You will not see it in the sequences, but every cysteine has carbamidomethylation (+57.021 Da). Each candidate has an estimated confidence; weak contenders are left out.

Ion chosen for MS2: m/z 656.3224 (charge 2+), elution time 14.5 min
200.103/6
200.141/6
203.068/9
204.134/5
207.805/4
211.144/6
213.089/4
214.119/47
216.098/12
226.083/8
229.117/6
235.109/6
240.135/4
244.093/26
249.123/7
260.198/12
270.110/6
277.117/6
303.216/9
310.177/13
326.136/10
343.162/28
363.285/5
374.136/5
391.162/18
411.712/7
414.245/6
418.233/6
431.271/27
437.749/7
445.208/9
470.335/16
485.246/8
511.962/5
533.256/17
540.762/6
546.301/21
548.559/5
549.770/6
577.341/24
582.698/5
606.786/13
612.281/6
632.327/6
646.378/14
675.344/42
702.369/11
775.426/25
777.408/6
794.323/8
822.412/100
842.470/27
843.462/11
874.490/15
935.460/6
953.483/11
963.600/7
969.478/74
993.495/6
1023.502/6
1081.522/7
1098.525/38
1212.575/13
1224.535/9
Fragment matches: y2 +KR at 303.22; y3 +Q at 431.27; y4 +D at 546.30; y5 +E at 675.34; y6 +F at 822.41; y6++ at 411.71; y7 +F at 969.48; y7++ at 485.25; y8 +E at 1098.53; y8++ at 549.77; y9 +N at 1212.58; y9++ at 606.79; b2 +VN at 214.12; b3 +E at 343.16; y3-NH3 at 414.25; y8-H2O++ at 540.76; b3-NH3 at 326.14; int(NE-CO) at 216.10; int(NE-H2O) at 226.08; int(NE) at 244.09; int(EF-CO) at 249.12; int(EF) at 277.12; int(NEF) at 391.16
Suggested sequence: VNEFFEDQKR - 0.99
Monoisotopic mass: 1310.6255 Da; Error: +3.6 ppm; Share of listed intensity explained: 59%; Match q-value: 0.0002; Source protein: Lipase 3-like (LOC113510451, A0A6J1W9E7); Stretches of unproven order: K9-R10

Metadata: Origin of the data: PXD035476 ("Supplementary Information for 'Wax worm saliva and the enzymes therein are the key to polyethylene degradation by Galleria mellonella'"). The biological material was derived from Galleria mellonella. Conditions of this sample: material: saliva; time: larva; medium: beeswax. The digest was prepared with trypsin. Spectra were acquired on Q Exactive HF.